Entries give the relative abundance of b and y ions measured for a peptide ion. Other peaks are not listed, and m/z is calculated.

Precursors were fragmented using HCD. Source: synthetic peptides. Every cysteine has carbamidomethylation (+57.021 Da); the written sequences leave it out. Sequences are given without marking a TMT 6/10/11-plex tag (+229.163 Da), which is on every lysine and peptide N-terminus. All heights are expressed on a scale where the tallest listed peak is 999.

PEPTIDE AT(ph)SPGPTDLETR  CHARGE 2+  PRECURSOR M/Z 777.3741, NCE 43
175.119   649 (y1), 276.167   929 (y2), 301.207   509 (b1), 405.209   70 (y3), 518.293   999 (y4),
633.320   70 (y5), 723.328   50 (b5), 831.421   70 (y7), 888.442   120 (y8), 985.495   300 (y9),
1072.527   140 (y10)

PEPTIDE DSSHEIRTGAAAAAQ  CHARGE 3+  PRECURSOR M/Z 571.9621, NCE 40
147.076   769 (y1), 218.114   270 (y2), 328.664   70 (b4^2+), 345.197   140 (b1), 393.185   90 (b5^2+),
432.229   60 (b2), 449.727   30 (b6^2+), 519.261   170 (b3), 527.778   50 (b7^2+), 606.812   40 (b9^2+),
641.829   40 (y13^2+), 642.331   290 (b10^2+), 656.320   70 (b4), 677.849   949 (b11^2+), 713.368   999 (b12^2+),
748.886   440 (b13^2+), 784.405   50 (b14^2+), 785.363   140 (b5), 898.447   40 (b6)

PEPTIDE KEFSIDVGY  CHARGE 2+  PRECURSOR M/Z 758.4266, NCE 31
182.081   20 (y1), 239.103   30 (y2), 475.789   70 (b4^2+), 532.331   60 (b5^2+), 587.428   10 (b1),
589.845   999 (b6^2+), 639.379   200 (b7^2+), 667.890   130 (b8^2+), 950.571   10 (b4), 1178.682   30 (b6)

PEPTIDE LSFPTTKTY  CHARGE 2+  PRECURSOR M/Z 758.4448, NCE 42
343.254   639 (b1), 430.286   999 (b2), 577.355   390 (b3), 617.384   50 (b7^2+), 640.387   190 (y3),
667.908   10 (b8^2+), 674.407   40 (b4), 741.434   170 (y4), 775.455   90 (b5), 842.482   70 (y5),
876.503   40 (b6), 939.535   380 (y6), 1086.603   50 (y7), 1173.635   70 (y8)

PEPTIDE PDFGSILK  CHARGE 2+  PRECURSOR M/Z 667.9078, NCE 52
327.223   20 (b1), 345.242   10 (y4^2+), 376.276   430 (y1), 442.250   999 (b2), 489.360   200 (y2),
589.318   120 (b3), 602.444   30 (y3), 646.340   170 (b4), 689.476   20 (y4), 733.372   210 (b5),
746.497   40 (y5), 846.456   20 (b6), 893.566   20 (y6)

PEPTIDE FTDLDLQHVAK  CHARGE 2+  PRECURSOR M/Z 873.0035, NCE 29
376.276   571 (y1), 377.239   285 (b1), 447.313   856 (y2), 546.381   428 (y3), 593.313   856 (b3),
683.440   500 (y4), 684.888   143 (y10^2+), 685.369   143 (b10^2+), 706.397   214 (b4), 811.499   214 (y5),
821.424   999 (b5), 924.583   714 (y6), 934.508   285 (b6), 1039.610   214 (y7), 1062.567   428 (b7),
1152.694   714 (y8), 1199.626   214 (b8), 1298.694   357 (b9), 1368.768   214 (y10), 1369.731   214 (b10)

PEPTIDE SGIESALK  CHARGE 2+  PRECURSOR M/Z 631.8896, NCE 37
317.202   400 (b1), 374.224   500 (b2), 376.276   999 (y1), 487.308   450 (b3), 489.360   470 (y2),
560.397   330 (y3), 616.350   709 (b4), 647.429   649 (y4), 703.382   480 (b5), 774.419   729 (b6),
776.472   470 (y5), 887.504   440 (b7), 889.556   100 (y6), 946.577   330 (y7)

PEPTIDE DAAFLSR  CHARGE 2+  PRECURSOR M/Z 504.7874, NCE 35
175.119   999 (y1), 262.151   100 (y2), 345.197   410 (b1), 375.235   60 (y3), 416.234   180 (b2),
487.271   729 (b3), 522.303   80 (y4), 593.341   90 (y5), 634.340   919 (b4), 664.378   519 (y6),
747.424   340 (b5), 834.456   150 (b6)